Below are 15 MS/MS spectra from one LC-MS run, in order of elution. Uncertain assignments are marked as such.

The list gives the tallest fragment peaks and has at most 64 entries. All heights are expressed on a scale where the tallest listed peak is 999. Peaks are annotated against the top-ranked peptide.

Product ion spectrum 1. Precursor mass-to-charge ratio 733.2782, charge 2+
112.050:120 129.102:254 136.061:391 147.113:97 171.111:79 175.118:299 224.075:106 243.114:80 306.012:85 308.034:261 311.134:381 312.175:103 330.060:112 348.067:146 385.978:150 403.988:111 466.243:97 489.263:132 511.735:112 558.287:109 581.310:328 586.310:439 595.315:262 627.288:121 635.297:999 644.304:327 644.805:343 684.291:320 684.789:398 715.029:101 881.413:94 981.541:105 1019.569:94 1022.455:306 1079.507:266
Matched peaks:
y1: 175.118
y2: 312.175
y4: 466.243
parent-H3PO4++: 684.291
parent-H3PO4++ isotope: 684.789
Possible peptides:
  KY(+79.97)TM(+15.99)Y(+79.97)HGPHR (prob. 20%)
  KY(+79.97)T(+79.97)M(+15.99)YHGPHR (prob. 20%)
  KYT(+79.97)M(+15.99)Y(+79.97)HGPHR (prob. 15%)
  another sequence or form (prob. 45%)

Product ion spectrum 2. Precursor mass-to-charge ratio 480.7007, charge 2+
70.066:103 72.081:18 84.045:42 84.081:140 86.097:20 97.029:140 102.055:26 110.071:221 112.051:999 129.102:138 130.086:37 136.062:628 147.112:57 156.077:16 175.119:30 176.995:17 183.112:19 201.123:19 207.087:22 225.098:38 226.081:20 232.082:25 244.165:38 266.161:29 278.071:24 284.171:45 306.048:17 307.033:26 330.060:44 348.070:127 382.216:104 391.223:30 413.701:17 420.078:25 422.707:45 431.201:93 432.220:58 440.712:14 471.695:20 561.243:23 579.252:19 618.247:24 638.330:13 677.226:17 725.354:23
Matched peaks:
y1: 147.112
y2: 284.171
b2: 225.098
b6: 677.226
y1-H2O: 129.102
y1-NH3: 130.086
y2-H2O: 266.161
y6-H3PO4: 638.330
y7-H3PO4: 725.354
b2-H2O: 207.087
b6-H3PO4: 579.252
parent-H2O++: 471.695
immonium K-NH3: 84.081
immonium L/I: 86.097
immonium H: 110.071
Possible peptides:
  HSS(+79.97)LGDHK (prob. 75%)
  HS(+79.97)SLGDHK (prob. 15%)

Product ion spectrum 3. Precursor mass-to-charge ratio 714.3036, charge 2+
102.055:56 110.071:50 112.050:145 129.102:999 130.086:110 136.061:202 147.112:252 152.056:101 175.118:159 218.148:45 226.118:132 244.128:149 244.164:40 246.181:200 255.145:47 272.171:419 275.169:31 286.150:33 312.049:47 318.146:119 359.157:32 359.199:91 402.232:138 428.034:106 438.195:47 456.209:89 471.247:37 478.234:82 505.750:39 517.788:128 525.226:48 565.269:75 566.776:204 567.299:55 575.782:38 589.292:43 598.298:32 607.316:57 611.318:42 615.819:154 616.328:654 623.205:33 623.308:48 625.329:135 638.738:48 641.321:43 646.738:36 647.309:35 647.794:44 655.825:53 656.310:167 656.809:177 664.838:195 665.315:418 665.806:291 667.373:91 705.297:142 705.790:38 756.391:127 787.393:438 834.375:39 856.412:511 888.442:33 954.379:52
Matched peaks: no ion series assigned
Possible peptides: unidentified

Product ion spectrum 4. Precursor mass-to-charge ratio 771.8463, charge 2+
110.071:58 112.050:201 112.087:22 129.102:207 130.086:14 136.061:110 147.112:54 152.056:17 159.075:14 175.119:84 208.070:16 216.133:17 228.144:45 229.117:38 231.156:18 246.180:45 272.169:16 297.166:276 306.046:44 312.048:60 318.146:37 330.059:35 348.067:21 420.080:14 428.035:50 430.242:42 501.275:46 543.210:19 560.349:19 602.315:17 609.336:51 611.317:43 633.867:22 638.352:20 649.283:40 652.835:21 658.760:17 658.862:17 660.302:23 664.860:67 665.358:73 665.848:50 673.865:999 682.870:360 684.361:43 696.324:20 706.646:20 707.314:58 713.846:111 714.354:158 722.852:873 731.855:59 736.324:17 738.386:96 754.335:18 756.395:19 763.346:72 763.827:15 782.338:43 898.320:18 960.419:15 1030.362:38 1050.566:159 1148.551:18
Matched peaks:
y1: 175.119
y4: 430.242
y5: 501.275
y11: 1148.551
b2: 228.144
b6: 707.314
y8-H3PO4: 738.386
y11-H3PO4: 1050.566
y12-H2O++: 649.283
b3-H3PO4: 297.166
b6-H3PO4: 609.336
parent-H3PO4++: 722.852
parent-NH3++: 763.346
immonium R-NH3: 112.087
Possible peptides:
  RAS(+79.97)PSKPAS(+79.97)APASR (prob. 85%)
  another sequence or form (prob. 15%)

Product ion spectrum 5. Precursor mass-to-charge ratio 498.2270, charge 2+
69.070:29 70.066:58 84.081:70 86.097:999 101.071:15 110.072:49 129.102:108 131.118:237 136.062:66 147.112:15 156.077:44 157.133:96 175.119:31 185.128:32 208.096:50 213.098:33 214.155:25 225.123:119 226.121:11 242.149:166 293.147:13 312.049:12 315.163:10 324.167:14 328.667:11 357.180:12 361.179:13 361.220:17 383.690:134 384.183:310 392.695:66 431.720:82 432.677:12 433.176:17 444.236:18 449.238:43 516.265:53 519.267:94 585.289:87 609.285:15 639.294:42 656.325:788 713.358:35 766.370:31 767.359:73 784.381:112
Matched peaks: no ion series assigned
Possible peptides: no peptide assigned

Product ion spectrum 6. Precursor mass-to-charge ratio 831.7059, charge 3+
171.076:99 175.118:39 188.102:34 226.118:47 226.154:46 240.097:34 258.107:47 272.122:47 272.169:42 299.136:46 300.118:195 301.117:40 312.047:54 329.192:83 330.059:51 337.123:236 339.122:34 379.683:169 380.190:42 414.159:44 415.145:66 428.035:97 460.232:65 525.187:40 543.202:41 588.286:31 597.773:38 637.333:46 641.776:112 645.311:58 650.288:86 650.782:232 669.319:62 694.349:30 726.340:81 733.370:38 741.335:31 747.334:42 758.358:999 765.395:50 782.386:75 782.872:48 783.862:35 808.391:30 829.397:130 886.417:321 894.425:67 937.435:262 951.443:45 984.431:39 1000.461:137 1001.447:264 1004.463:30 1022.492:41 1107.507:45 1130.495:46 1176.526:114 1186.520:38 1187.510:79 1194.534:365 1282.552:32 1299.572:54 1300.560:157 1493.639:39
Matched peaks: no ion series assigned
Possible peptides: unidentified

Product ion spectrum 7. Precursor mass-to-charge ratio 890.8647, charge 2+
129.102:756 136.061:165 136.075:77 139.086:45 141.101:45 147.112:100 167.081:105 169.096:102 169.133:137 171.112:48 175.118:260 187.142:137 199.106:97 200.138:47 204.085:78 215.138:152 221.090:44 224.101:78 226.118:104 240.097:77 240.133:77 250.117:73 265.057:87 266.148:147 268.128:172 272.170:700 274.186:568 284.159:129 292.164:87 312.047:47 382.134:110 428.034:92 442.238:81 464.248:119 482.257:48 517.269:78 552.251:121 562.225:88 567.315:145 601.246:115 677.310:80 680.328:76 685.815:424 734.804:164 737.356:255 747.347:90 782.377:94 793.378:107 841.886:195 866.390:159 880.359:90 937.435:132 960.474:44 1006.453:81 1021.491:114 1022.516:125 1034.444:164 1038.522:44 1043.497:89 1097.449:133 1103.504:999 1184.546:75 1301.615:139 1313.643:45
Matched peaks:
y1: 175.118
y2: 274.186
y4: 517.269
y5: 680.328
y6: 737.356
y7: 866.390
y8: 937.435
y10++: 601.246
b2: 215.138
b3: 382.134
y9-H3PO4: 1006.453
y10-H3PO4: 1103.504
y10-H3PO4++: 552.251
y12-H3PO4: 1301.615
y13-H3PO4++: 734.804
b3-H3PO4: 284.159
b5-H3PO4: 482.257
b5-H2O: 562.225
a2: 187.142
int PT-CO: 171.112
int PT: 199.106
int GY: 221.090
int S(+79.97)P: 265.057
immonium Y: 136.075
Possible peptides:
  TLS(+79.97)PTPS(+79.97)AEGYQDVR (prob. 99%)
Protein's organism: Macaca mulatta

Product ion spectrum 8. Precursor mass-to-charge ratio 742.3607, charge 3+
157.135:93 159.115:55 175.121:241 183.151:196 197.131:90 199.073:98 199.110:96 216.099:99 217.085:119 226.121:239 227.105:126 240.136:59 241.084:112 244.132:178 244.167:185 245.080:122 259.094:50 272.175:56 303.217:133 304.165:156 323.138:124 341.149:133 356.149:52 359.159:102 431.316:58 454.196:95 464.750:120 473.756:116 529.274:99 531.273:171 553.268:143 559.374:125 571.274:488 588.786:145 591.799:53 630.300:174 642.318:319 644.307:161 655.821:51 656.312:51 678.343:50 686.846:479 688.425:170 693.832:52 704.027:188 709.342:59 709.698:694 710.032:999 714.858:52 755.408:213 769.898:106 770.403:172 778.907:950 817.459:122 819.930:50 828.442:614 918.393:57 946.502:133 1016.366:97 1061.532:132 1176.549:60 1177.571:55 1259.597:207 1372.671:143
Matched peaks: no ion series assigned
Possible peptides: none found

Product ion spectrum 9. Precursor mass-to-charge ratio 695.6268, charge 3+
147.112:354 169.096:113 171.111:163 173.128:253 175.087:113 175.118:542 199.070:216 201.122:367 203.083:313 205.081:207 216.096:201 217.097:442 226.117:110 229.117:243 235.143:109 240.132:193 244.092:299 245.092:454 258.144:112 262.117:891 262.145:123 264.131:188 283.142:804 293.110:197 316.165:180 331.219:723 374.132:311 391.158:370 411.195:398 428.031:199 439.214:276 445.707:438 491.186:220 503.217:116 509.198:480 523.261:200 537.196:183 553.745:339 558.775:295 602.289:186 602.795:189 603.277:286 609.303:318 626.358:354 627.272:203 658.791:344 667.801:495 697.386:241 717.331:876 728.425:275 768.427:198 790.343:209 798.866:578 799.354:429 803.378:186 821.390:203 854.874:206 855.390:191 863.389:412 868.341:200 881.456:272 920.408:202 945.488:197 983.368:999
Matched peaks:
y1: 175.118
y2: 331.219
y4: 609.303
y6: 821.390
y6++: 411.195
b2: 262.117
b3: 391.158
y6-H2O: 803.378
y7-H3PO4++: 445.707
y8-H3PO4++: 503.217
y9-H3PO4++: 553.745
y10-H3PO4++: 603.277
y11-H3PO4++: 667.801
y12-H3PO4++: 717.331
y13-H3PO4++: 798.866
y15-H3PO4++: 920.408
b2-NH3: 245.092
b3-NH3: 374.132
b4-NH3: 537.196
b7-H2O: 863.389
int VT-CO: 173.128
int VT: 201.122
int NE-CO: 216.096
int VE: 229.117
int NE: 244.092
int EY: 293.110
Possible peptides:
  FNEYVEVTDS(+79.97)PDYDRR (prob. 99%)

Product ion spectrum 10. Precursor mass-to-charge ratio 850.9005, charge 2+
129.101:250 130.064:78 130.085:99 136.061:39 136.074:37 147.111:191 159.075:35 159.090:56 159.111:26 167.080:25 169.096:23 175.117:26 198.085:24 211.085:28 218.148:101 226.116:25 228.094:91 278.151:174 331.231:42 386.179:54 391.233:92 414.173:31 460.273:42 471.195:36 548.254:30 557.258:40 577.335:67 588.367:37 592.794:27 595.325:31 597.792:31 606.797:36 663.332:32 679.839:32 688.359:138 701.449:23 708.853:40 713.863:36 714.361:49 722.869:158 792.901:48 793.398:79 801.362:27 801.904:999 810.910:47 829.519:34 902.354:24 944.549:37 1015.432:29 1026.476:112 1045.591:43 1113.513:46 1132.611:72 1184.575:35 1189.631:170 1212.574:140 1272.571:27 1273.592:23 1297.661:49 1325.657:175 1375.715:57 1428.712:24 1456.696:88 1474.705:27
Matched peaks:
y1: 147.111
y2: 218.148
y3: 331.231
y4: 460.273
y5: 588.367
y6: 701.449
y10: 1132.611
y11: 1189.631
y11++: 595.325
y12: 1375.715
y12++: 688.359
b2: 159.075
y1-H2O: 129.101
y1-NH3: 130.085
y12-NH3++: 679.839
y13-H3PO4++: 722.869
b3-H3PO4: 228.094
b4-H3PO4: 414.173
b5-H3PO4: 471.195
b9-H3PO4: 902.354
b10-H3PO4: 1015.432
b12-H3PO4: 1272.571
b14-H3PO4: 1456.696
parent-H3PO4++: 801.904
immonium W: 159.090
Possible peptides:
  SAS(+79.97)WGSTDQLKEIAK (prob. 98%)

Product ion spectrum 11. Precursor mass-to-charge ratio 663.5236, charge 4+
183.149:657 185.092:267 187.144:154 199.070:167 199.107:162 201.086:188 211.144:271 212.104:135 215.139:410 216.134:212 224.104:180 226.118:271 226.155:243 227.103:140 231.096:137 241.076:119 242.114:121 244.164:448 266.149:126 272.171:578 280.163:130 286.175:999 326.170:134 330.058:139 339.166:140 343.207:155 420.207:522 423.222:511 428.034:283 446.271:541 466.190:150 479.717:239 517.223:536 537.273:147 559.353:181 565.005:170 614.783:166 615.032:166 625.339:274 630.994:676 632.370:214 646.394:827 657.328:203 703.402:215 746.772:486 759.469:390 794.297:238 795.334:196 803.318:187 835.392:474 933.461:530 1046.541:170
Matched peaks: no ion series assigned
Possible peptides: none found

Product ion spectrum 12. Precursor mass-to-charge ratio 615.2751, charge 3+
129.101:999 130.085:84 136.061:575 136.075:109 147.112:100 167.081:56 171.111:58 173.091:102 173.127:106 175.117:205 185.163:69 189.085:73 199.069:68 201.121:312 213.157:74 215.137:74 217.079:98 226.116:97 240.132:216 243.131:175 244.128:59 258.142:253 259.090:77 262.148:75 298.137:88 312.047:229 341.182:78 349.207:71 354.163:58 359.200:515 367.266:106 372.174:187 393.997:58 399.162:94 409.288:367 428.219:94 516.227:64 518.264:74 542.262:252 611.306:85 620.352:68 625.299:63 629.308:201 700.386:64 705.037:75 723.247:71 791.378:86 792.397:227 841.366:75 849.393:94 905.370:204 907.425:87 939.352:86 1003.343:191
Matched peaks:
y1: 175.117
y2: 262.148
y3: 359.200
y8: 1003.343
b3: 258.142
b5: 516.227
b6: 629.308
y4-H3PO4: 428.219
y5-H3PO4: 542.262
y8-H3PO4: 905.370
y8-CH4SO: 939.352
y14-H2O++: 841.366
b3-H2O: 240.132
int LEE-H2O: 354.163
int LEE: 372.174
Possible peptides:
  SGLEELVLSEM(+15.99)NS(+79.97)PSR (prob. 99%)

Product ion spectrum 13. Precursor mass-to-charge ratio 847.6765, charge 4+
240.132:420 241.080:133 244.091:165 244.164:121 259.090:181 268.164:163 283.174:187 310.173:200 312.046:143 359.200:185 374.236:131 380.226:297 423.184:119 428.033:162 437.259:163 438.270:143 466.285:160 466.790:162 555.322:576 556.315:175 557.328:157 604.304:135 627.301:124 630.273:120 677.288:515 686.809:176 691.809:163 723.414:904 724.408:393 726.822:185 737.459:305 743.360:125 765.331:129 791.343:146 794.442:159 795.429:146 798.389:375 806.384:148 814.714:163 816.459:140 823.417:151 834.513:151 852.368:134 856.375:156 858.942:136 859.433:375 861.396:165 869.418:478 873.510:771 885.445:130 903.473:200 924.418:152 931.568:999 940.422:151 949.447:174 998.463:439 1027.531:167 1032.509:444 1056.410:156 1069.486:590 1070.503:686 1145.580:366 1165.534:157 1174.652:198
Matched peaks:
y7: 737.459
y8: 834.513
y9: 931.568
y9++: 466.285
y16++: 858.942
b22++: 1145.580
y12-H3PO4: 1174.652
y9++ isotope: 466.790
Possible peptides:
  LPPGKPGVGDVSRPFS(+79.97)PPIHSSS(+79.97)PPPIAPLAR (prob. 30%)
  LPPGKPGVGDVSRPFS(+79.97)PPIHS(+79.97)SSPPPIAPLAR (prob. 10%)
  LPPGKPGVGDVS(+79.97)RPFSPPIHSSS(+79.97)PPPIAPLAR (prob. 5%)
  LPPGKPGVGDVSRPFS(+79.97)PPIHSS(+79.97)SPPPIAPLAR (prob. 5%)
  another sequence or form (prob. 50%)

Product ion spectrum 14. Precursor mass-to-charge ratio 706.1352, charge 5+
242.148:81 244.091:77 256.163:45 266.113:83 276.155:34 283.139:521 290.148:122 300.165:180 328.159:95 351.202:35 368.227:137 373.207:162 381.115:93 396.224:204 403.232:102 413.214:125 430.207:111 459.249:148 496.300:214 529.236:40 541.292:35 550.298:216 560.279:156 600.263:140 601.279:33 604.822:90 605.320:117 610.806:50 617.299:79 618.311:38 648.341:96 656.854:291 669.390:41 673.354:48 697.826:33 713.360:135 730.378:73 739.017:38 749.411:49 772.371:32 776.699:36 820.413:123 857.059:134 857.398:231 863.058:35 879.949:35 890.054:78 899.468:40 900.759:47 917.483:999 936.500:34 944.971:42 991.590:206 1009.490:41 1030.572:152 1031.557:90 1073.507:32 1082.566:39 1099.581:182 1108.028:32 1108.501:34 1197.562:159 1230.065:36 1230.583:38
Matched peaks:
y2: 276.155
y3: 373.207
y6: 669.390
y9: 991.590
y9++: 496.300
y15++: 879.949
y18++: 1073.507
b4: 328.159
b7: 617.299
b8: 730.378
y4-H2O++: 242.148
y13-NH3++: 749.411
y19-H3PO4++: 1108.028
b6-NH3: 529.236
b8-NH3: 713.360
a4: 300.165
Possible peptides:
  GGNVFAALIQDQS(+79.97)EEEDEEEKHPPKPAKPEK (prob. 90%)

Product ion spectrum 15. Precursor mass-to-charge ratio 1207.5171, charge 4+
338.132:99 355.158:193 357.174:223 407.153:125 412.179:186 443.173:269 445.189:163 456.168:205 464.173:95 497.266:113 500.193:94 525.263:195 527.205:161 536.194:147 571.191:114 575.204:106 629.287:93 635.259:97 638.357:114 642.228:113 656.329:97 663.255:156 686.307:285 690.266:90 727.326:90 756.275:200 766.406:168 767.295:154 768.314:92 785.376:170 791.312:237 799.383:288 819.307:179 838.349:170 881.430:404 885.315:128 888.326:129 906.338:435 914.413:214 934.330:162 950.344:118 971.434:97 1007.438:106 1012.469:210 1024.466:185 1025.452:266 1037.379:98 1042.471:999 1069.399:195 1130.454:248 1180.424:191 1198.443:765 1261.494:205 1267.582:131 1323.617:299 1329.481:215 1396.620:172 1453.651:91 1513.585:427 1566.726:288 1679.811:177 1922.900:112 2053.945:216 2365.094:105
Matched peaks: no ion series assigned
Possible peptides: none found

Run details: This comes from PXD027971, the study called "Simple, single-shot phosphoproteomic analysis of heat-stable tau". Organisms in this study: Macaca mulatta and Rattus norvegicus. The sample: material: dorsolateral prefrontal cortex; time: 25.3 years of age; age group: aged; extract: heat-stable fraction, TiO2 phosphopeptide enrichment. enzyme=trypsin. The instrument was Q Exactive.